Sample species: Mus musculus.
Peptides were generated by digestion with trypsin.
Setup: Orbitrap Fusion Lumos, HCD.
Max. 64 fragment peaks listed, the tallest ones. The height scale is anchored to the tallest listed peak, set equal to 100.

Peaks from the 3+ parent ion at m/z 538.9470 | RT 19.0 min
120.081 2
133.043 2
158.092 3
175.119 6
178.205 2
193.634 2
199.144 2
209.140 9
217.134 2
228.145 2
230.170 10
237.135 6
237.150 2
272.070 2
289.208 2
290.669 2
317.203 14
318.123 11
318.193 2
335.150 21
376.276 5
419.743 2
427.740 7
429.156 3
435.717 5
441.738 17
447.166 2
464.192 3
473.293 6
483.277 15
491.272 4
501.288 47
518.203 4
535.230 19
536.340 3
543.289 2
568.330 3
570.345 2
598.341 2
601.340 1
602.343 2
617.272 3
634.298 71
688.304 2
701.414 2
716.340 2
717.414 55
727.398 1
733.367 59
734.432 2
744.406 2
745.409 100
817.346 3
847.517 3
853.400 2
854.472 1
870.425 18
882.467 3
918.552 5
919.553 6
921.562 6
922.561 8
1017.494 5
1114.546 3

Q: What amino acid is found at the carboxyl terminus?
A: R = arginine.

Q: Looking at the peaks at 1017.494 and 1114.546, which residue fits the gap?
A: The gap amounts to 97.052; the matching residue is proline (P) at residue mass 97.053.

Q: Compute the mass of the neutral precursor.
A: Evaluating 3 × (m/z − 1.00728) gives 1613.819 Da.

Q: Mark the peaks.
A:
m/z 175.119: y1
m/z 335.150: y2
m/z 464.192: y3
m/z 535.230: y4
m/z 634.298: y5
m/z 733.367: y6
m/z 870.425: y7
m/z 435.717: y7^2
m/z 1017.494: y8
m/z 1114.546: y9
m/z 317.203: b1
m/z 501.288: b3
m/z 598.341: b4
m/z 745.409: b5
m/z 882.467: b6
m/z 441.738: b6^2
m/z 491.272: b7^2
m/z 158.092: y1-NH3
m/z 318.123: y2-NH3
m/z 447.166: y3-NH3
m/z 518.203: y4-NH3
m/z 617.272: y5-NH3
m/z 716.340: y6-NH3
m/z 853.400: y7-NH3
m/z 483.277: b3-H2O
m/z 727.398: b5-H2O
m/z 289.208: a1
m/z 473.293: a3
m/z 570.345: a4
m/z 717.414: a5
m/z 854.472: a6
m/z 199.144: int(VV)
m/z 209.140: int(HV-CO)
m/z 237.135: int(HV)
m/z 120.081: imm(F)
m/z 133.043: imm(C(cam))
m/z 230.170: intact tag

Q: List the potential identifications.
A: (tmt)-SPSPFHVVAEC(cam)R (99%)

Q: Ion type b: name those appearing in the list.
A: b1, b3, b4, b5, b6 and b7.

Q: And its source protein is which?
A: Aspartyl aminopeptidase (Dnpep, Q9Z2W0), residues 26 to 37; the same sequence is also encoded elsewhere (other genes: 1).